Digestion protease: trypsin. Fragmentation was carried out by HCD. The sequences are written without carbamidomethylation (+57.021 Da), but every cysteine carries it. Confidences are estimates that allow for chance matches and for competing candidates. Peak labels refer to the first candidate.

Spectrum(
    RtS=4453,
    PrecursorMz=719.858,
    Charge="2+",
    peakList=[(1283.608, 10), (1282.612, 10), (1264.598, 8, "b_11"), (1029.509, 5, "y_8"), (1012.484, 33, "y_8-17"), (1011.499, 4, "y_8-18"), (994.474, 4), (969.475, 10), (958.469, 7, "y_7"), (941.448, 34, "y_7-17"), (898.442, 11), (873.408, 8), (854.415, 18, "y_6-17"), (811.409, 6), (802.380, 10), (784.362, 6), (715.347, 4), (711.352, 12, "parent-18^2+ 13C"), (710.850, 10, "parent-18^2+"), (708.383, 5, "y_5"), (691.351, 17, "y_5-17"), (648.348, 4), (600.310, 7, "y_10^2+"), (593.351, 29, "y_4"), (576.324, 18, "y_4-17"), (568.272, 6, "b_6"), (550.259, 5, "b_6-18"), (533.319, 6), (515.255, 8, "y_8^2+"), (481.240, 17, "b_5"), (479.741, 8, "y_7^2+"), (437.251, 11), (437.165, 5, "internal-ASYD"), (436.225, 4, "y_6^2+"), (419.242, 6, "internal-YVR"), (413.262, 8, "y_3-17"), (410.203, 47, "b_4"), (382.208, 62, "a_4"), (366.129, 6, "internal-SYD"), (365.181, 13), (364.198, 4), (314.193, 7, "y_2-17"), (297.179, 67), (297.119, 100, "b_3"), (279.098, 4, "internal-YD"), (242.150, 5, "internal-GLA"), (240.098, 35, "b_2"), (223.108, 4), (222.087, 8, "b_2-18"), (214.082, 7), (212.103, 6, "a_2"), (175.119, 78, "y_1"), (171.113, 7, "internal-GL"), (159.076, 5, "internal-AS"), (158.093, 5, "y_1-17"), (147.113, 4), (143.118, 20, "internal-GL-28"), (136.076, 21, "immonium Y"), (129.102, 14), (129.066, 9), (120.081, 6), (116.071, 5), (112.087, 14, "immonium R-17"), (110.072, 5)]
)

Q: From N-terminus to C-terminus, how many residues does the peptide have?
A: Peptide length = 12 residues.

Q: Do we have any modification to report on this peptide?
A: Yes. Present: cyclisation to pyroglutamate on the N-terminus.

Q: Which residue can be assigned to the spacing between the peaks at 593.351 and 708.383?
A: The residue mass of aspartate (D) is 115.027, which matches the gap of 115.032.

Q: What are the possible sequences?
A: (-17.03)-QQGLASYDYVRR
Certainty: 99%
Runners-up: none close